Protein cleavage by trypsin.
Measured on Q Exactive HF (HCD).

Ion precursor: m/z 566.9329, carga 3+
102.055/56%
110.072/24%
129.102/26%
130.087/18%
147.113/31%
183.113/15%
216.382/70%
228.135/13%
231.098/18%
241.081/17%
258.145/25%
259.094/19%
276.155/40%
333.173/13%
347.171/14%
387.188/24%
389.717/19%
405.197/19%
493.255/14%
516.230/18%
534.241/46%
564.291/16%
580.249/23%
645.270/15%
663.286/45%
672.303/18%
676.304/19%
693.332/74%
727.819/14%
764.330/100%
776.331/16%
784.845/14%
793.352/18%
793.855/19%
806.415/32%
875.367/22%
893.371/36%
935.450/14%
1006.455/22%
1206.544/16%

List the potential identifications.
LNQHAELETEEEEK - confident, 99%

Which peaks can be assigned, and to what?
147.113  y1
276.155  y2
405.197  y3
534.241  y4
663.286  y5
764.330  y6
893.371  y7
1006.455  y8
1206.544  y10
672.303  y11^2
793.352  y13^2
228.135  b2
493.255  b4
564.291  b5
693.332  b6
347.171  b6^2
806.415  b7
935.450  b8
129.102  y1-H2O
130.087  y1-NH3
258.145  y2-H2O
387.188  y3-H2O
516.230  y4-H2O
645.270  y5-H2O
875.367  y7-H2O
727.819  y12-NH3^2
784.845  y13-NH3^2
676.304  b6-NH3
231.098  internal ET
241.081  internal EE-H2O
259.094  internal EE
102.055  E immonium
110.072  H immonium
793.855  y13^2 iso1

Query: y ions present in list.
y1, y2, y3, y4, y5, y6, y7, y8, y10, y11 and y13.

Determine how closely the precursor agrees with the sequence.
theoretical_mz=566.9321; error=+1.4 ppm.

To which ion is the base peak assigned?
Ion: y6. m/z: 764.330. Corresponds to the last 6 residues (TEEEEK), charge 1+.

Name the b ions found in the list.
b2, b4, b5, b6, b7 and b8.